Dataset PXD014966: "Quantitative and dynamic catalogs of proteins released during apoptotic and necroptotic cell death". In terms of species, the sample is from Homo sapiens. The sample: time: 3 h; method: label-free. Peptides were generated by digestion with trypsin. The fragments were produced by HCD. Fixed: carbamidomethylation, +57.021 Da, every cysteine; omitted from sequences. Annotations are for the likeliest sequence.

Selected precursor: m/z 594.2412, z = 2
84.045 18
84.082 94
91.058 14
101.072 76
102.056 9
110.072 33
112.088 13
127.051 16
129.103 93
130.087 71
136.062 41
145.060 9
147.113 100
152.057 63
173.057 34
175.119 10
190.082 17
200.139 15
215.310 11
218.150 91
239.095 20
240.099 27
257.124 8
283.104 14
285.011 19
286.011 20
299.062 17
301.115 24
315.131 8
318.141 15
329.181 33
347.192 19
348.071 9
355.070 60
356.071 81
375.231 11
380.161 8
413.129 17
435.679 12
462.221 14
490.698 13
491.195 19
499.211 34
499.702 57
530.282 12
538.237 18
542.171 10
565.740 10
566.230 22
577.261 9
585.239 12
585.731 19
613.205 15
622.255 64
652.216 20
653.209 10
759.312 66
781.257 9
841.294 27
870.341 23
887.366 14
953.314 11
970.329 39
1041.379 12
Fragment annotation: 84.045 imm E-18 | 84.082 imm K-17 | 101.072 imm Q | 102.056 imm E | 110.072 imm H | 129.103 y1-18 | 130.087 y1-17 | 145.060 a2 | 147.113 y1 | 173.057 b2 | 200.139 y2-18 | 218.150 y2 | 257.124 internal QQ | 283.104 b3-18 | 301.115 b3 | 329.181 y3-18 | 347.192 y3 | 380.161 y6^2 | 435.679 y7-17^2 | 462.221 y4 | 499.211 y8-18^2 | 499.702 y8-17^2 | 538.237 a5 | 542.171 internal HCDE | 565.740 y9^2 | 566.230 b5 | 585.239 prec-18^2 | 585.731 prec-17^2 | 622.255 y5 | 759.312 y6 | 841.294 b7 | 870.341 y7-17 | 887.366 y7 | 953.314 b8-17 | 970.329 b8 | 1041.379 b9
Proposed peptides: {"GDQQHCDEAK": "99%"}
Modified residues: only the fixed ones | Chemical formula: C45H70N16O20S | Mass error: +0.5 ppm | Matched intensity: 67% | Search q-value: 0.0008 | Species: Homo sapiens | Observed mass: 1186.468 Da | Cleavage: one end was not made by the enzyme